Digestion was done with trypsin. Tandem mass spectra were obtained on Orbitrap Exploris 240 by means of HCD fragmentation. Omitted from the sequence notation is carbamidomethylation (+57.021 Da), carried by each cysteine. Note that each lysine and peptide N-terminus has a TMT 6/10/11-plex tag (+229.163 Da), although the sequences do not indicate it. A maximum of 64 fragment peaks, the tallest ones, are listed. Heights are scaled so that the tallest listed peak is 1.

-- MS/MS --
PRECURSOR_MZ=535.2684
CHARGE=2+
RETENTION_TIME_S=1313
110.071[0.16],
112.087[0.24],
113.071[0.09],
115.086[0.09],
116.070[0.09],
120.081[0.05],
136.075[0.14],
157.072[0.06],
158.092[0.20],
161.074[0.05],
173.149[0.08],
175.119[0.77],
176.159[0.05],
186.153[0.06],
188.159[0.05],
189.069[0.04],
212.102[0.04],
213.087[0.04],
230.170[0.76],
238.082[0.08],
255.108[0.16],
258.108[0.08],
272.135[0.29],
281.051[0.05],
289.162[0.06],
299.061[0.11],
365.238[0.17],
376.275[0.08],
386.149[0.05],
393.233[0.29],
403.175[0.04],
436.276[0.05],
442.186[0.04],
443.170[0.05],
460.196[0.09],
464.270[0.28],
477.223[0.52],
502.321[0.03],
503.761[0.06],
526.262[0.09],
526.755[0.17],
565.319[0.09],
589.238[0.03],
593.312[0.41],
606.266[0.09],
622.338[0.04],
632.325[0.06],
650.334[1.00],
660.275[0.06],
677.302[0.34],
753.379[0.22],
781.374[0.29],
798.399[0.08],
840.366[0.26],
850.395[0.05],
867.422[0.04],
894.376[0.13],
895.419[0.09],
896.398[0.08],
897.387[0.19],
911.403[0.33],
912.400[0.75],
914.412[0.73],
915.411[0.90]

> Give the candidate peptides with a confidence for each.
YAEGMNR (0.99)

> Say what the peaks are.
650.334 = b_4, 175.119 = y_1, 230.170 = intact tag, 477.223 = y_4, 593.312 = b_3, 677.302 = y_6, 781.374 = b_5, 272.135 = y_2-NH3, 393.233 = b_1, 464.270 = b_2, 112.087 = imm R-NH3, 753.379 = a_5, 158.092 = y_1-NH3, 365.238 = a_1, 526.755 = prec-NH3++, 136.075 = imm Y, 606.266 = y_5, 565.319 = a_3, 895.419 = b_6, 460.196 = y_4-NH3, 526.262 = prec-H2O++, 258.108 = internal-AEG, 660.275 = y_6-NH3, 632.325 = b_4-H2O, 289.162 = y_2, 436.276 = a_2, 161.074 = internal-GM-CO, 867.422 = a_6, 403.175 = y_3-NH3, 622.338 = a_4, 189.069 = internal-GM, 589.238 = y_5-NH3

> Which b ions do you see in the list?
b1, b2, b3, b4, b5 and b6.

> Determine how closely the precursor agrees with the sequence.
theoretical_mz=535.2685; error=-0.3 ppm.